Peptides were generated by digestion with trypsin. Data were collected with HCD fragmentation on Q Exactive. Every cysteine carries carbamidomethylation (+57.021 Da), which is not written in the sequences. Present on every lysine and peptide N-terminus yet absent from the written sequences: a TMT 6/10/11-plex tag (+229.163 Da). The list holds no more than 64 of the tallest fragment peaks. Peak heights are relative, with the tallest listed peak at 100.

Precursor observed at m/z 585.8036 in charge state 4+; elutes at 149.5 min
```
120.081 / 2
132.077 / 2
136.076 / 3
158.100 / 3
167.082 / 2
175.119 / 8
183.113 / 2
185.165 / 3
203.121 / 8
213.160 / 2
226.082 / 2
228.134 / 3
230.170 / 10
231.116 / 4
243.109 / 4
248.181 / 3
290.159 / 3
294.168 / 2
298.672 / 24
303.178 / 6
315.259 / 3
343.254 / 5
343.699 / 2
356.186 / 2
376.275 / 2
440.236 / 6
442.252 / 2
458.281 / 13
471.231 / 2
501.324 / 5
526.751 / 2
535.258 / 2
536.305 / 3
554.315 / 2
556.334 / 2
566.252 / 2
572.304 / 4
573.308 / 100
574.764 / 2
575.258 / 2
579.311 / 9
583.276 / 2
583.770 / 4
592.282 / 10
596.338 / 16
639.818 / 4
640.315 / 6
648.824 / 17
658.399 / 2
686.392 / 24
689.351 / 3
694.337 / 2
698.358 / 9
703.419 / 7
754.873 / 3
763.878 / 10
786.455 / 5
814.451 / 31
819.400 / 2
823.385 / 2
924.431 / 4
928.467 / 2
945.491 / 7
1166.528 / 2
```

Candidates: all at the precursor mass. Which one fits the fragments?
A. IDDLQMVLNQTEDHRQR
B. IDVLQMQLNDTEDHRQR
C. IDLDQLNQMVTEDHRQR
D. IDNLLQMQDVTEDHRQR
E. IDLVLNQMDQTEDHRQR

A
Matched b and y fragment ions: 17 for A, 8 for B, 11 for C, 8 for D and 9 for E.

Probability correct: 0.99
Ions assigned: 175.119 (y1+) | 185.165 (VL-CO internal) | 203.121 (MV-CO internal) | 213.160 (VL internal) | 228.134 (LN internal) | 230.170 (whole tag) | 231.116 (MV internal) | 243.109 (NQ internal) | 290.159 (y4-NH3++) | 294.168 (HR internal) | 298.672 (y4++) | 303.178 (y2+) | 315.259 (a1+) | 343.254 (b1+) | 356.186 (y5++) | 442.252 (y3-NH3+) | 458.281 (b2+) | 471.231 (y7++) | 526.751 (y8-NH3++) | 535.258 (y8++) | 573.308 (b3+) | 579.311 (y4-NH3+) | 583.276 (y9-H2O++) | 583.770 (y9-NH3++) | 592.282 (y9++) | 596.338 (y4+) | 639.818 (y10-H2O++) | 640.315 (y10-NH3++) | 648.824 (y10++) | 658.399 (a4+) | 686.392 (b4+) | 689.351 (y11-H2O++) | 694.337 (y5-NH3+) | 698.358 (y11++) | 754.873 (y12-H2O++) | 763.878 (y12++) | 786.455 (a5+) | 814.451 (b5+) | 819.400 (y13-NH3++) | 823.385 (y6-NH3+) | 924.431 (y7-NH3+) | 928.467 (b6-NH3+) | 945.491 (b6+) | 1166.528 (y9-NH3+)